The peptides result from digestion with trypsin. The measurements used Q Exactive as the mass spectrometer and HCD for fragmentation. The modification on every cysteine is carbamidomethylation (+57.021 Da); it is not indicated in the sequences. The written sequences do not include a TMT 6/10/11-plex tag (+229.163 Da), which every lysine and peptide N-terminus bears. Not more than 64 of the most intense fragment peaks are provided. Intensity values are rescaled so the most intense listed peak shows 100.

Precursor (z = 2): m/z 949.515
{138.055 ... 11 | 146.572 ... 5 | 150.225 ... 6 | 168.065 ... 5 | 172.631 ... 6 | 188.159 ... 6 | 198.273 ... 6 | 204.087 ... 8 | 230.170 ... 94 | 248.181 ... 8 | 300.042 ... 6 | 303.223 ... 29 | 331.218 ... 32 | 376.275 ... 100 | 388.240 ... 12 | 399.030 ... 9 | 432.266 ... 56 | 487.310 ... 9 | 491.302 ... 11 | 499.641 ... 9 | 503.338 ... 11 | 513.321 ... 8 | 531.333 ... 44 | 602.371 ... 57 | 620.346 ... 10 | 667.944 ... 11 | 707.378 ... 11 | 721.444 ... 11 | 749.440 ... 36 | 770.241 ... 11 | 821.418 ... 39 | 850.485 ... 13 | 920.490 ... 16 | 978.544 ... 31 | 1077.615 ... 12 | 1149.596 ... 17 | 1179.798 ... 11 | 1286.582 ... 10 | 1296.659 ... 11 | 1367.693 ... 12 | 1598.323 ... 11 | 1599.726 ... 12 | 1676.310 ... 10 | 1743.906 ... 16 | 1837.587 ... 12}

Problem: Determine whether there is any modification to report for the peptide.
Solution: Modifications to report: none.

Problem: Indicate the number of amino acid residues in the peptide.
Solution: The peptide is 13 residues long.

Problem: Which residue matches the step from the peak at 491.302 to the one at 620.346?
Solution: The distance between the peaks is 129.044, which fits the residue mass of glutamate (E), 129.043.

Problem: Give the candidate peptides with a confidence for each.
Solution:
1. TTVAFTQVNSEDK: 0.99

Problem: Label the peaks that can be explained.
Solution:
376.275 → y1
230.170 → whole tag
602.371 → b4
432.266 → b2
531.333 → b3
821.418 → y5
749.440 → b5
331.218 → b1
978.544 → b7
303.223 → a1
1149.596 → y8
920.490 → y6
850.485 → b6
1367.693 → y10
1077.615 → b8
491.302 → y2
1296.659 → y9
721.444 → a5
503.338 → a3
707.378 → y4
620.346 → y3
513.321 → b3-H2O